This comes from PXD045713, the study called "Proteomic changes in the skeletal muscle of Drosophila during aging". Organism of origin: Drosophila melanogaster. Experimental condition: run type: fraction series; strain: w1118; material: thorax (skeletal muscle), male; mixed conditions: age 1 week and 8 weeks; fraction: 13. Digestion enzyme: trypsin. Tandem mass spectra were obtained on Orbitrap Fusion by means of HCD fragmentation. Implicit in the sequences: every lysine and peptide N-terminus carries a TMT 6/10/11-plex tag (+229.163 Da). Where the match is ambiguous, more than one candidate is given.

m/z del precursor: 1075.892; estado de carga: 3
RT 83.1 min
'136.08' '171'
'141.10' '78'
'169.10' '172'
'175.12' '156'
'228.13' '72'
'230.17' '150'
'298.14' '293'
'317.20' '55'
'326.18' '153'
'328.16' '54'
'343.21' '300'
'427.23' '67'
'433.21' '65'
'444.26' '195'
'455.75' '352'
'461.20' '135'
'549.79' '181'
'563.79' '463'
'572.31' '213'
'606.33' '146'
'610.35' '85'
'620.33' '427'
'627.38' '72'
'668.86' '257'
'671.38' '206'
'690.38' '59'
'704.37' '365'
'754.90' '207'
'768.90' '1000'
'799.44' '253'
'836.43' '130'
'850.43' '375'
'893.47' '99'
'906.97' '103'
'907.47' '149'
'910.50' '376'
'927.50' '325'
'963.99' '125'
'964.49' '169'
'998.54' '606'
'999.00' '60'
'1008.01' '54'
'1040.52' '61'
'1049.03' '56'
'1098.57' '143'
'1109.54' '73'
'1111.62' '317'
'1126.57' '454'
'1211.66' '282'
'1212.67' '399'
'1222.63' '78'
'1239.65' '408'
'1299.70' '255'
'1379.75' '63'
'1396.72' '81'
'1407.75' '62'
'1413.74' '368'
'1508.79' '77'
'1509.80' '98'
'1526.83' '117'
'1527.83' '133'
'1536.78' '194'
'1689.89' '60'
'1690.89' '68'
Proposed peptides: {"SGPRPADSELPAEYLNSTLAQQVQTPAR": 0.99}
Modified residues: only the fixed ones; Chemical formula: C136[13C]4H226N39[15N]O47; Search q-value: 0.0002; Precursor neutral mass: 3224.654 Da; Residues the ladder does not order: G2-R4, P5-D7, S8-E9, P26-A27
Interpreted peaks:
'136.08' '171' <immonium Y>
'141.10' '78' <PA-CO internal>
'169.10' '172' <PA internal>
'175.12' '156' <y1>
'228.13' '72' <LN internal>
'230.17' '150' <intact tag>
'298.14' '293' <PAE internal>
'317.20' '55' <b1>
'326.18' '153' <y3-NH3>
'328.16' '54' <AQQ internal>
'343.21' '300' <y3>
'427.23' '67' <y4-NH3>
'433.21' '65' <unknown>
'444.26' '195' <y4>
'455.75' '352' <b7++>
'461.20' '135' <PAEY internal>
'549.79' '181' <unknown>
'563.79' '463' <b9++>
'572.31' '213' <y5>
'606.33' '146' <unknown>
'610.35' '85' <b4-NH3>
'620.33' '427' <b10++>
'627.38' '72' <b4>
'668.86' '257' <b11++>
'671.38' '206' <y6>
'690.38' '59' <unknown>
'704.37' '365' <b12++>
'754.90' '207' <unknown>
'768.90' '1000' <b13++>
'799.44' '253' <y7>
'836.43' '130' <unknown>
'850.43' '375' <b14++>
'893.47' '99' <b7-NH3>
'906.97' '103' <b15++>
'907.47' '149' <b15++ M+1>
'910.50' '376' <b7>
'927.50' '325' <y8>
'963.99' '125' <b16++>
'964.49' '169' <b16++ M+1>
'998.54' '606' <y9>
'999.00' '60' <b17-NH3++>
'1008.01' '54' <unknown>
'1040.52' '61' <unknown>
'1049.03' '56' <b18-H2O++>
'1098.57' '143' <a9>
'1109.54' '73' <b9-NH3>
'1111.62' '317' <y10>
'1126.57' '454' <b9>
'1211.66' '282' <a10>
'1212.67' '399' <y11>
'1222.63' '78' <b10-NH3>
'1239.65' '408' <b10>
'1299.70' '255' <y12>
'1379.75' '63' <a12>
'1396.72' '81' <y13-NH3>
'1407.75' '62' <b12>
'1413.74' '368' <y13>
'1508.79' '77' <a13>
'1509.80' '98' <y14-NH3>
'1526.83' '117' <y14>
'1527.83' '133' <y14 M+1>
'1536.78' '194' <b13>
'1689.89' '60' <y15>
'1690.89' '68' <y15 M+1>